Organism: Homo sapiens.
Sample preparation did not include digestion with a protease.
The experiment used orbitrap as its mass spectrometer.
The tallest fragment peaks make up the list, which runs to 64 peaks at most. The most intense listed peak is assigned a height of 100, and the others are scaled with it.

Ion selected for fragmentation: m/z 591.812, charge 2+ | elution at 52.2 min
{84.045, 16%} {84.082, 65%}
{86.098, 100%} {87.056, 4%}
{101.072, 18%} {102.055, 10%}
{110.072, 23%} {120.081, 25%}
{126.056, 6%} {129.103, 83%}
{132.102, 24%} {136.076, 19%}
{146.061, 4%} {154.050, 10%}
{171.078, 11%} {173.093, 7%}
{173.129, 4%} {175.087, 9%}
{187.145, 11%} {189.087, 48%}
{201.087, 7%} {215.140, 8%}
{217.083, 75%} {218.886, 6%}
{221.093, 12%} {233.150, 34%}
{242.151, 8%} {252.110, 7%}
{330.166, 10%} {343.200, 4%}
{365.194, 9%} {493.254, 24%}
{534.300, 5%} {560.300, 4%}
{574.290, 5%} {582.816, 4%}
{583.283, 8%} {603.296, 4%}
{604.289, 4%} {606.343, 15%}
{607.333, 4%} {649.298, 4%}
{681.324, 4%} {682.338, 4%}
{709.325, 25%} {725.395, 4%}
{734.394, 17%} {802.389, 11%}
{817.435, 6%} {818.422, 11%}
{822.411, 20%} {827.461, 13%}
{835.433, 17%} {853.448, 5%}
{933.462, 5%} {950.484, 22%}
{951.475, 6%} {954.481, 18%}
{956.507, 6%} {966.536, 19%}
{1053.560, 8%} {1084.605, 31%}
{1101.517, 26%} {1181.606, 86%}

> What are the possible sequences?
SELQNHIQTI
Estimated confidence: 0.99

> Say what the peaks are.
imm. L/I (86.098) | b(2) (217.083) | a(2) (189.087) | y(2) (233.150) | b(6) (709.325) | int(LQNH) (493.254) | y(1) (132.102) | imm. H (110.072) | b(7) (822.411) | y(8) (966.536) | imm. Q (101.072) | y(7)-18 (835.433) | imm. E-18 (84.045) | imm. E (102.055) | b(3) (330.166) | int(NHI) (365.194) | y(2)-18 (215.140) | y(7) (853.448) | y(6) (725.395) | y(3)-18 (343.200) | imm. N (87.056)

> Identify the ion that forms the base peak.
m/z 86.098 = imm. L/I; the immonium ion of leucine or isoleucine.

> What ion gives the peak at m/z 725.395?
The signal at m/z 725.395 is annotated y(6): the last 6 residues (NHIQTI), charge 1+.

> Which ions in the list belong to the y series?
y1, y2, y6, y7 and y8.

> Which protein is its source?
Zinc finger protein 521 (ZNF521, Q96K83), residues 1151 to 1160.